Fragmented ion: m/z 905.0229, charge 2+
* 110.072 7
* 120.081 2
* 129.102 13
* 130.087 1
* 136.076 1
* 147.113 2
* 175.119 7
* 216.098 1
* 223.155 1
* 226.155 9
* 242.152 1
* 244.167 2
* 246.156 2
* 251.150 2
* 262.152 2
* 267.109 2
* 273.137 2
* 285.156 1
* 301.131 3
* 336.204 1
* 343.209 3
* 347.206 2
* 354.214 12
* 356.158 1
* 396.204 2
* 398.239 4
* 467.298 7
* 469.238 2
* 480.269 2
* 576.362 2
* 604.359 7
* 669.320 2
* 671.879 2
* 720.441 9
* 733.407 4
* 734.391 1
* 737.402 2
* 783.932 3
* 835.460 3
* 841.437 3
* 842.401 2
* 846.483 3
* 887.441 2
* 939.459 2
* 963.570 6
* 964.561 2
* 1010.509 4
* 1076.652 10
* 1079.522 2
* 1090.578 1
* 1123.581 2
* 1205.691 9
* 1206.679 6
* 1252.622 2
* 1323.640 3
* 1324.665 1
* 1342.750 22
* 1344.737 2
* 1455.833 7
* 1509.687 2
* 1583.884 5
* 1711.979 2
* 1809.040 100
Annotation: 110.072 [Imm-H], 120.081 [Imm-F], 175.119 [y1], 223.155 [int(IH-28)], 226.155 [b2], 242.152 [int(QI)], 246.156 [y2], 251.150 [int(IH)], 267.109 [int(HE)], 336.204 [b3-18], 347.206 [y3], 354.214 [b3], 467.298 [b4], 576.362 [a5], 604.359 [b5], 671.879 [y11^2+], 720.441 [y6], 733.407 [b6], 783.932 [y13-17^2+], 835.460 [y7], 846.483 [b7], 963.570 [y8], 1076.652 [y9], 1205.691 [y10], 1342.750 [y11], 1455.833 [y12], 1583.884 [y13], 1711.979 [y14], 1809.040 [p]
Proposed peptide: PKQIHEIKDFLLTAR
Confidence: 99%
Competing matches: none close
Modified residues: none | Chemical formula: C83H137N23O22 | Calculated monoisotopic mass: 1808.0309 Da | Error: +0.2 ppm | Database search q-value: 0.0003 | Precursor neutral mass: 1808.031 Da

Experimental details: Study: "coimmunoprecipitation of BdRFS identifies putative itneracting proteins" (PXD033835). The sample derives from Brachypodium distachyon. Experimental condition: material: leaf; health: healthy; extract: co-immunoprecipitation eluate, in-gel trypsin digest. Peptides were produced with trypsin as the protease. Acquisition instrument: Q Exactive HF. Peaks come from MaxQuant's processed lists, in which most multiply charged fragments are given as 1+.